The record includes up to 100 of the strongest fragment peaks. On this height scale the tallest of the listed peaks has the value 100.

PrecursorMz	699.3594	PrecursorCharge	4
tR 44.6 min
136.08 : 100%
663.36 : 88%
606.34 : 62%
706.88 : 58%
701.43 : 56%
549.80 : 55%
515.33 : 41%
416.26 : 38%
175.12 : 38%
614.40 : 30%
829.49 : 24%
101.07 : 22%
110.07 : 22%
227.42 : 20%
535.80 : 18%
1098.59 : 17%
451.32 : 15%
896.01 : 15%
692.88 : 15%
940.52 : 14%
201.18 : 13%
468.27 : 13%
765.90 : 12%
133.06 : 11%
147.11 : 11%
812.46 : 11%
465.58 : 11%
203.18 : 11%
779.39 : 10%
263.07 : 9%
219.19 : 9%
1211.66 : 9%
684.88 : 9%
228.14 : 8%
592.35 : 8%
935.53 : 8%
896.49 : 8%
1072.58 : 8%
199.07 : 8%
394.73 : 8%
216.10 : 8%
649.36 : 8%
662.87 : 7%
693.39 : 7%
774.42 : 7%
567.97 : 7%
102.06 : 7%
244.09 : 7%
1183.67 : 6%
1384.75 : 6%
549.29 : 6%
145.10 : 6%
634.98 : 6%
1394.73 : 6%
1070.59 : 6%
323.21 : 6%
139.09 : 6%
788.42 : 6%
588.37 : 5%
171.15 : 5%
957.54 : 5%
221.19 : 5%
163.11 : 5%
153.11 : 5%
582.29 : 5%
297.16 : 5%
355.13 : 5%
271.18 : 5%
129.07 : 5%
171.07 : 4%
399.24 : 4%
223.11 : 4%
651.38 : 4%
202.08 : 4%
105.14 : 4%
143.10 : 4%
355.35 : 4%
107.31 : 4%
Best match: (itraq8)-TRPEFYLNSYM(ox)DQQSVVGAIR
Posterior probability: 99%
Modifications: an iTRAQ 8-plex tag on the N-terminus and oxidation on M11
Theoretical neutral mass: 2793.4063 Da
Error: +0.8 ppm
Explained intensity: 68%
Bonds covered: 14 of 20
Neutral mass: 2793.408 Da
Residues the ladder does not order: T1-E4, Y10-M11, G18-I20
What each peak is:
175.12  y1
416.26  y4
515.33  y5
614.40  y6
701.43  y7
829.49  y8
957.54  y9
1072.58  y10
394.73  b4^2
935.53  b5
468.27  b5^2
1098.59  b6
549.80  b6^2
1211.66  b7
606.34  b7^2
663.36  b8^2
706.88  b9^2
271.18  y2-NH3
399.24  y4-NH3
812.46  y8-NH3
940.52  y9-NH3
1394.73  b9-H2O
779.39  b10-H2O^2
1070.59  a6
1183.67  a7
129.07  internal GA
202.08  internal NS
216.10  internal QS
228.14  internal LN
244.09  internal DQ
263.07  internal M(ox)D
101.07  imm(Q)
102.06  imm(E)
136.08  imm(Y)

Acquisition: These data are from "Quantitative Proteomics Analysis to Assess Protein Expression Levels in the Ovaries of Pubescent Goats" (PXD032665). Sample species: Capra hircus. Recorded for this sample: strain: Anhui white goat; material: ovary; itraq mix: prepubertal and pubertal ovaries. Protease for the digest: trypsin. The mass spectrometer was Q Exactive HF.